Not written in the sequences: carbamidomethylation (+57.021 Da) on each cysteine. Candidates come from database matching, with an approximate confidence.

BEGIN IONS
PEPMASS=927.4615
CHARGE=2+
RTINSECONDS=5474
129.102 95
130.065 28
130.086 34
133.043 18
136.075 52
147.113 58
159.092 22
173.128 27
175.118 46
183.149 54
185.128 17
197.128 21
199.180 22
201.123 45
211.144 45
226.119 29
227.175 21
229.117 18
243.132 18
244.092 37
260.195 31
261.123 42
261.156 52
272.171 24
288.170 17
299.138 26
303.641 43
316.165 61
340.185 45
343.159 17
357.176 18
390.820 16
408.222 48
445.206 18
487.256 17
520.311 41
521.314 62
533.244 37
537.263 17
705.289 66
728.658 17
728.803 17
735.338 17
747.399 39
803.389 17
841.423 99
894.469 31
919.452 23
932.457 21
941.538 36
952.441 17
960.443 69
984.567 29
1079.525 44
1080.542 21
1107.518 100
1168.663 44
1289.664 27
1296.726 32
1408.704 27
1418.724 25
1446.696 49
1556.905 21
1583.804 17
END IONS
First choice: NRFDGDVGVFPLEFNK - 99%
Modified residues: none; Share of listed intensity explained: 37%; Bond coverage: 8 of 15; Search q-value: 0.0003; From protein: Twinkle mtDNA helicase (TWNK, Q96RR1); Residues: 608-623; Organism: Homo sapiens; Observed mass: 1852.908 Da; Order not fixed by the main ion series: N1-D4, G5-D6, V7-V9, P11-L12
Peak identities: y1-H2O = 129.102, y1-NH3 = 130.086, y1 = 147.113, y2 = 261.156, int. PLE = 340.185, y3 = 408.222, int. FPLE = 487.256, b4 = 533.244, y4 = 537.263, b6 = 705.289, y6 = 747.399, y7 = 894.469, a9 = 932.457, b9 = 960.443, a10 = 1079.525, b10 = 1107.518, b13 = 1446.696

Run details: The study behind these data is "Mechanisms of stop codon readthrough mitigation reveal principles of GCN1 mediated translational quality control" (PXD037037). The study's record names Caenorhabditis elegans and Homo sapiens. Digestion protease: trypsin. Precursors were fragmented using HCD; instrument: Q Exactive HF.